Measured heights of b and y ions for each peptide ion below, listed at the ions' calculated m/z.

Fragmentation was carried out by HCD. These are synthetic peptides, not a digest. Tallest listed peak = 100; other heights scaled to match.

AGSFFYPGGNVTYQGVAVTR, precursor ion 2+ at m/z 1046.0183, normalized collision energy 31
175.119	3	y1
216.098	3	b3
276.167	4	y2
363.166	4	b4
375.235	3	y3
446.272	4	y4
510.235	5	b5
602.362	6	y6
673.298	3	b6
709.873	16	y14++
730.421	8	y7
791.405	8	y15++
893.484	8	y8
994.532	14	y9
1093.600	4	y10
1207.643	3	y11
1264.664	5	y12
1321.686	10	y13
1418.739	100	y14
1581.802	13	y15
1728.870	4	y16

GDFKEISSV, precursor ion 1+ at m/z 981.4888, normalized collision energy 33
320.124	12	b3
448.219	17	b4
577.262	100	b5
662.372	16	y6
690.346	35	b6
777.378	10	b7
809.440	7	y7

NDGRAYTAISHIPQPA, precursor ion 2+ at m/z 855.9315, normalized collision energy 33
187.108	100	y2
230.077	6	b2
315.166	6	y3
412.219	56	y4
593.784	59	b11++
650.326	34	b12++
698.852	7	b13++
749.394	6	y7
762.881	19	b14++
849.385	9	b8
962.469	20	b9
1049.501	50	b10
1186.560	54	b11
1299.644	82	b12

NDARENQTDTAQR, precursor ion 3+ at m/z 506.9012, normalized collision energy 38
175.119	24	y1
303.178	14	y2
374.215	24	y3
475.262	100	y4
590.289	71	y5
645.313	30	y11++
691.337	26	y6
702.827	22	y12++

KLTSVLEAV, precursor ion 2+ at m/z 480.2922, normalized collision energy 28
118.086	65	y1
189.123	59	y2
242.186	4	b2
318.166	4	y3
321.713	4	b6++
343.234	5	b3
386.234	8	b7++
421.753	1	b8++
430.266	2	b4
431.250	3	y4
529.334	39	b5
642.419	41	b6
771.461	100	b7
842.498	59	b8

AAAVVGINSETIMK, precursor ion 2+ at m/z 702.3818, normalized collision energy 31
143.081	16	b2
147.113	6	y1
214.119	70	b3
278.153	6	y2
313.187	58	b4
391.237	4	y3
412.255	9	b5
469.277	4	b6
492.285	8	y4
546.292	4	y10++
595.826	1	y11++
621.328	3	y5
708.360	9	y6
822.403	26	y7
935.487	14	y8
992.508	100	y9
1091.577	72	y10
1190.645	7	y11
1261.682	4	y12

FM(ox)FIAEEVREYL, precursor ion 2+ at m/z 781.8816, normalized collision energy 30
132.102	2	y1
295.111	100	b2
295.165	3	y2
442.180	55	b3
555.264	6	b4
570.281	1	b9++
580.309	12	y4
626.301	2	b5
634.803	4	b10++
679.377	17	y5
708.347	1	y11++
716.334	1	b11++
755.343	1	b6
808.420	15	y6
884.386	1	b7
937.463	29	y7
1008.500	84	y8
1121.584	34	y9
1139.555	1	b9
1268.652	68	y10
1415.688	1	y11
1431.661	1	b11

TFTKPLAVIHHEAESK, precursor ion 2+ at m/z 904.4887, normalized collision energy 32
147.113	6	y1
234.145	7	y2
249.123	34	b2
350.171	13	b3
434.225	6	y4
525.272	4	y9++
563.267	7	y5
575.319	4	b5
665.859	14	y12++
687.880	6	b12++
700.326	21	y6
729.907	10	y13++
780.431	9	y14++
787.920	8	b14++
837.385	23	y7
853.965	4	y15++
950.469	13	y8
1049.537	11	y9
1108.651	5	b10
1120.575	13	y10
1233.659	5	y11
1330.711	100	y12

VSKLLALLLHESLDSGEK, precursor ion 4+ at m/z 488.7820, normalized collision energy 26
147.113	4	y1
187.108	5	b2
210.608	3	y4++
268.122	2	y5++
271.189	2	b5++
276.155	1	y2
306.708	6	b6++
315.203	1	b3
324.664	1	y6++
333.177	4	y3
363.250	4	b7++
363.578	1	b10+++
406.592	2	b11+++
409.879	4	y11+++
419.792	2	b8++
420.209	20	y4
435.603	1	b12+++
447.573	6	y12+++
471.252	2	y13+++
501.230	23	y9++
535.236	15	y5
541.371	6	b5
544.863	1	b10++
557.772	37	y10++
589.340	12	y16+++
609.384	2	b11++
612.408	23	b6
614.314	67	y11++
618.351	100	y17+++
648.320	3	y6
652.900	11	b12++
670.856	44	y12++
706.375	31	y13++
709.443	2	b13++
725.492	11	b7
735.352	6	y7
762.917	12	y14++
766.956	3	b14++
819.459	20	y15++
864.395	9	y8
1001.453	4	y9
1114.537	2	y10

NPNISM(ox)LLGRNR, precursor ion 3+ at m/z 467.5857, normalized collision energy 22
175.119	2	y1
212.103	17	b2
251.646	13	y4++
308.188	8	y5++
326.146	4	b3
364.730	10	y6++
438.248	13	y7++
439.230	6	b4
481.764	100	y8++
538.306	44	y9++
595.327	65	y10++
643.854	14	y11++

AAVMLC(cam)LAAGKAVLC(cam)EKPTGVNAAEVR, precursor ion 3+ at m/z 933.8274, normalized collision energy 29
143.081	5	b2
175.119	6	y1
242.150	42	b3
274.187	15	y2
373.190	24	b4
403.230	1	y3
474.267	2	y4
486.274	13	b5
507.272	9	y10++
545.304	2	y5
571.320	8	y11++
579.312	1	b12++
635.841	2	y12++
646.305	9	b6
659.347	5	y6
715.856	5	y13++
758.416	3	y7
759.389	9	b7
772.398	10	y14++
815.437	6	y8
821.933	3	y15++
830.426	8	b8
857.451	9	y16++
901.463	7	b9
916.485	9	y9
921.499	7	y17++
950.009	27	y18++
958.485	3	b10
985.528	32	y19++
1013.537	100	y10
1021.047	39	y20++
1021.533	41	b20++
1077.589	25	y21++
1141.632	10	y11
1157.604	49	y22++
1157.617	49	b12
1214.146	21	y23++
1256.685	6	b13
1263.647	2	b25++
1270.675	5	y12
1279.666	13	y24++
1329.200	2	y25++
1369.769	5	b14
1430.706	5	y13
1543.790	4	y14
1658.843	2	b16
1713.895	2	y16

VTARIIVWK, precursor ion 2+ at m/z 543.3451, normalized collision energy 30
147.113	38	y1
201.123	3	b2
327.719	4	b6++
333.192	40	y2
428.262	4	b4
432.261	9	y3
443.287	1	y7++
470.292	3	b8++
493.811	8	y8++
541.346	5	b5
545.345	1	y4
654.430	28	b6
753.498	100	b7
885.567	6	y7
939.577	44	b8
986.615	5	y8